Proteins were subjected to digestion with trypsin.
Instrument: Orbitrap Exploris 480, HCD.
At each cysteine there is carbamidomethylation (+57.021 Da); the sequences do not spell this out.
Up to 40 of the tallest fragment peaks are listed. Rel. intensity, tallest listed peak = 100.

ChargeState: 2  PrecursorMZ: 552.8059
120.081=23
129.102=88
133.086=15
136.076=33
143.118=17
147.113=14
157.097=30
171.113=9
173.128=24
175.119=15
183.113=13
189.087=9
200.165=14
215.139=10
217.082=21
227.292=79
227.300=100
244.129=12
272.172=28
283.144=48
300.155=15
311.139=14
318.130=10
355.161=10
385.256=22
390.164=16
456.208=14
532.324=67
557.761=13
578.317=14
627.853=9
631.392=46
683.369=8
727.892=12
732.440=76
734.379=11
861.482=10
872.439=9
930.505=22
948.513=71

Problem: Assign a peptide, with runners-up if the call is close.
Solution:
#1 GVSETVFLPR (almost certain)

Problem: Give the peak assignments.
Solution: imm F = 120.081; a2 = 129.102; b2 = 157.097; y1 = 175.119; internal SE-CO = 189.087; internal SE = 217.082; b3 = 244.129; y2 = 272.172; internal SET = 318.130; b4-H2O = 355.161; y3 = 385.256; b5-H2O = 456.208; y4 = 532.324; y5 = 631.392; y6 = 732.440; y7 = 861.482; y8 = 948.513

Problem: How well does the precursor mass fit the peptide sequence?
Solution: The computed m/z is 552.8060; the error is therefore -0.2 ppm.